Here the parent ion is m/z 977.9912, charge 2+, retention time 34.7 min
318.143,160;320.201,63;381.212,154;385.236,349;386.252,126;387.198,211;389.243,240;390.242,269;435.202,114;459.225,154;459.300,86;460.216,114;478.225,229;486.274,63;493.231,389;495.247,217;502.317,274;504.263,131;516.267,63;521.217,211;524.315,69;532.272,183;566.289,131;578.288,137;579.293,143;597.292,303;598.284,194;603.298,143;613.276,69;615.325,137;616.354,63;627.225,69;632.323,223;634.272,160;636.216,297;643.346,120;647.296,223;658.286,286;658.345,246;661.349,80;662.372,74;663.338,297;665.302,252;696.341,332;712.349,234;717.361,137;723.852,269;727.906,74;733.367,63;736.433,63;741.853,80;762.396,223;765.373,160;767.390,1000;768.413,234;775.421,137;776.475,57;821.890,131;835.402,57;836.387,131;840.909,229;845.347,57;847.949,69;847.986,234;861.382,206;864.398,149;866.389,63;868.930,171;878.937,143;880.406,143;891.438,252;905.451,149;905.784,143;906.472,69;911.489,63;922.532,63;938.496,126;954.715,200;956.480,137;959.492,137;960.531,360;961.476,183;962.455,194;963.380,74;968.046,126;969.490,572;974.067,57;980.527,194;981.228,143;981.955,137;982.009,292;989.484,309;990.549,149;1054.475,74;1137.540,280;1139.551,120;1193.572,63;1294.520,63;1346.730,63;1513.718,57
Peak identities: 389.243 [y_3 +LEK], 504.263 [y_4 +D], 632.323 [y_5 +Q], 861.382 [y_7 +ND], 989.484 [y_8 +K], 495.247 [y_8^2+], 1193.572 [y_10 +GF], 597.292 [y_10^2+], 385.236 [b_4], 661.349 [b_6 +EF], 762.396 [b_7 +T], 712.349 [y_12-H2O^2+], 868.930 [y_15-H2O^2+], 643.346 [b_6-H2O], 717.361 [b_13-H2O^2+], 969.490 [parent-NH3^2+]
Top candidate: TVLAEFTGFKNDQDLEK (highly likely)
Modifications: none
Monoisotopic mass: 1953.9684 Da
Precursor neutral mass: 1953.968 Da
Order not shown by the fragments: T1-A4, E5-F6, G8-F9, N11-D12, L15-K17

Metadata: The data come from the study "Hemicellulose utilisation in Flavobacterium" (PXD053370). Organism(s): Flavobacterium sp. F52. Conditions of this sample: strain: DSM2064 (UW101); material: whole cells; medium: minimal A medium with glucose. Digestion of the proteins employed trypsin. Instrument for these spectra: Orbitrap Fusion.